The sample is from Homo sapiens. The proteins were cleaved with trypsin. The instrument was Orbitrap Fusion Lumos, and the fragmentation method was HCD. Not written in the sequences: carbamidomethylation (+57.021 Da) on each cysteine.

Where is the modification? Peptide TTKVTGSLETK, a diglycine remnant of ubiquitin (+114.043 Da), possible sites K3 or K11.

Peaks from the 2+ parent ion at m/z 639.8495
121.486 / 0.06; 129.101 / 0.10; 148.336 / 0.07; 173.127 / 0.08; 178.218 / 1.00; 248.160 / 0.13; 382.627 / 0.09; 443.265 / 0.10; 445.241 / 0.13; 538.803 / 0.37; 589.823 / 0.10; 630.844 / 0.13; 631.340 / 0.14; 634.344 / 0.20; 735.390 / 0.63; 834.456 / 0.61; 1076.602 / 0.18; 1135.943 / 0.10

Position of the modification: K3. Written out: TTK(gg)VTGSLETK. The site that agrees with y6 at 634.344, y7 at 735.390 and y8 at 834.456 is K3 and not K11.

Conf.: very high
Assignments:
y1-H2O 129.101
y2 248.160
internal-TK(gg)V 443.265
b3 445.241
y9(2+) 538.803
precursor-H2O(2+) 630.844
precursor-NH3(2+) 631.340
y6 634.344
y7 735.390
y8 834.456
y9 1076.602